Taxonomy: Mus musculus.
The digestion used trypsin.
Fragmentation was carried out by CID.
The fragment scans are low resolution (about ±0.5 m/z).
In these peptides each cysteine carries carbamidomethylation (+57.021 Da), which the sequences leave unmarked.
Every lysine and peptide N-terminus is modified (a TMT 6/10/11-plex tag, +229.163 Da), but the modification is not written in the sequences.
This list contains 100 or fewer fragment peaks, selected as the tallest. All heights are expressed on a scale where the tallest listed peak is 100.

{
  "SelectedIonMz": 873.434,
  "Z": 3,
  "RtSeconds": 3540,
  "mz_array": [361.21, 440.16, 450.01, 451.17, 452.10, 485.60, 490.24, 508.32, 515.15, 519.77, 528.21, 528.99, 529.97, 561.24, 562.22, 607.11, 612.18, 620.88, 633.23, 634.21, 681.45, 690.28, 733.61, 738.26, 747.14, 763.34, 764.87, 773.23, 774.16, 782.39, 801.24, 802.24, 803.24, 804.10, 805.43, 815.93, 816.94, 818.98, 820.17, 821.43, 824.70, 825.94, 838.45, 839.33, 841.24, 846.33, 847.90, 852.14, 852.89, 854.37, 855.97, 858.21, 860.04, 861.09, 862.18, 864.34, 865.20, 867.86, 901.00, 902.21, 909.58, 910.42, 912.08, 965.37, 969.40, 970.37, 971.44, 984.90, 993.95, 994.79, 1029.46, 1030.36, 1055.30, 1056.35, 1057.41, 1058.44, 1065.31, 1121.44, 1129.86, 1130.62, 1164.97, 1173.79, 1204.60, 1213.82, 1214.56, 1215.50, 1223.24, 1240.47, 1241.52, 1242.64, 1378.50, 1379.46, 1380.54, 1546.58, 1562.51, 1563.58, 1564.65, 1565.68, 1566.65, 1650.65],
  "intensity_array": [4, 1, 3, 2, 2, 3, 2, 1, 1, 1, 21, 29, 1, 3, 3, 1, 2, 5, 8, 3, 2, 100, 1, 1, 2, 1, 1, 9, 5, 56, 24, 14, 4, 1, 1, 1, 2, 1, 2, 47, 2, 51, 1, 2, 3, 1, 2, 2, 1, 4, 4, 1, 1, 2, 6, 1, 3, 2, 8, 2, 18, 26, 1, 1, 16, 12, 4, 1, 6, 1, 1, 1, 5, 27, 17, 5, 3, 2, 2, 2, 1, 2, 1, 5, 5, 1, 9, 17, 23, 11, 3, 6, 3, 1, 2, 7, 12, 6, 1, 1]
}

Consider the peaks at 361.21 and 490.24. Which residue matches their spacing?
The interval measures 129.03 and matches glutamate (E), residue mass 129.04.

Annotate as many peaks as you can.
361.21	y3
490.24	y4
561.24	y5
690.28	y6
747.14	y7
1055.30	y11
528.21	y11++
1378.50	y14
909.58	y19++
633.23	b5
801.24	b7
969.40	b9
1056.35	b10
1240.47	b12
1563.58	b15
782.39	b15++
634.21	b5 isotope
802.24	b7 isotope
970.37	b9 isotope
1057.41	b10 isotope

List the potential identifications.
SSGTAPAPASPSPPEPGPGGEAESVR
Confidence: almost certain
Runners-up: none